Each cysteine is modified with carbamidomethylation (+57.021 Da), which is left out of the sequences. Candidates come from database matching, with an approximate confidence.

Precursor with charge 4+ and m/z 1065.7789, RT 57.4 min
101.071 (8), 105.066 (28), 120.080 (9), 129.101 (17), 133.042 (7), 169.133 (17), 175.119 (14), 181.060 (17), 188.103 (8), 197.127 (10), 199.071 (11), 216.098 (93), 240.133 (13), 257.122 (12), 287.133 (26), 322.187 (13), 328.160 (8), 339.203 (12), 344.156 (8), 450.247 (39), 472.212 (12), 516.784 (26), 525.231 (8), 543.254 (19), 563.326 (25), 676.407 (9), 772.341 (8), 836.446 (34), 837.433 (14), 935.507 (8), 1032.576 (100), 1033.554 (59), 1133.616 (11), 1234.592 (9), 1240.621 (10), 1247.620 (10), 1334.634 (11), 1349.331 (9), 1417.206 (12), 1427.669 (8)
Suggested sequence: SQAGQAPNESSEKIPLLSRPNFDSICGENTPVCIIGAFR - fairly high, 90%
Formula: C182H291N53O61S2; Monoisotopic mass: 4259.0739 Da; Matched intensity: 72%; Bond coverage: 15 of 38; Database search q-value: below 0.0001; Stretches of unproven order: S1-Q2, P7-I14, P15-N29, G36-A37
Labelled peaks:
imm(Q) 101.071
imm(F) 120.080
imm(C(cam)) 133.042
internal PV-CO 169.133
y1 175.119
a2 188.103
internal PV 197.127
b2-NH3 199.071
b2 216.098
internal QAG 257.122
b3 287.133
y2 322.187
internal AGQA 328.160
b4 344.156
y4 450.247
b5 472.212
y9++ 516.784
b6-H2O 525.231
b6 543.254
y5 563.326
y6 676.407
y7 836.446
y8 935.507
y9 1032.576
y10 1133.616
y25++ 1417.206
b14 1427.669

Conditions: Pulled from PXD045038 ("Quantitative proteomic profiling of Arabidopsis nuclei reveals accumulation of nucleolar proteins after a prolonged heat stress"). organism=Arabidopsis thaliana. The sample: strain: Col-0; material: seedling nuclei; time: 15-day-old seedlings; medium: MS medium with 1% sucrose; extract: nuclear protein extract. Proteolytic enzyme: trypsin. Instrument for these spectra: Q Exactive Plus.